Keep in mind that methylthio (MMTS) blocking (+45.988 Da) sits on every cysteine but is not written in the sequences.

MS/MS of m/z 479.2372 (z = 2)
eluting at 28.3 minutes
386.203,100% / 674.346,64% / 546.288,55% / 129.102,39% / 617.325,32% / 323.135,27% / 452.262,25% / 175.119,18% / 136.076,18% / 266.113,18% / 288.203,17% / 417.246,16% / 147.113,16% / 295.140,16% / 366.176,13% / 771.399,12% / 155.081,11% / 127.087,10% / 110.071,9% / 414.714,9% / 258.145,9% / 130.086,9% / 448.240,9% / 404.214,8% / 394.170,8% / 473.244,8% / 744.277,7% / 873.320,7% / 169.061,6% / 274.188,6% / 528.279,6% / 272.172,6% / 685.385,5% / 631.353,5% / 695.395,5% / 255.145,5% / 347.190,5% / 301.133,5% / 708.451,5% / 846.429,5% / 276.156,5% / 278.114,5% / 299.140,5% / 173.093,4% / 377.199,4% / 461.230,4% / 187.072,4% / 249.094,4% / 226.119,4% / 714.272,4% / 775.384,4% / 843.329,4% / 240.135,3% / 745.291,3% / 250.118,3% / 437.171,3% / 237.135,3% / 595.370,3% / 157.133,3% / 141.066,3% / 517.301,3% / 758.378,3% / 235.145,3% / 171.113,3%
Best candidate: EGPGAEELR - 0.99
Monoisotopic mass: 956.4563 Da; Precursor mass error: +3.7 ppm; Intensity explained: 57%; Bonds covered: 8 of 8; Species: Rattus norvegicus; Observed mass: 956.460 Da
Fragment annotation: internal GP-CO (127.09) | internal GP (155.08) | b2-H2O (169.06) | y1 (175.12) | b2 (187.07) | internal PGA (226.12) | b3-H2O (266.11) | y2 (288.20) | b4-H2O (323.14) | y7-H2O++ (377.20) | y7++ (386.20) | b5-H2O (394.17) | y8++ (414.71) | y3 (417.25) | y4-H2O (528.28) | y4 (546.29) | y5 (617.33) | y6 (674.35) | y7 (771.40)

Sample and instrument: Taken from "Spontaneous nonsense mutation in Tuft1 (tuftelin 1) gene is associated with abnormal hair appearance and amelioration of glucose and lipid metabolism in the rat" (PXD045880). The biological source of the sample is Rattus norvegicus. For digestion, trypsin was used. Which instrument and fragmentation? Orbitrap Exploris 480 and HCD.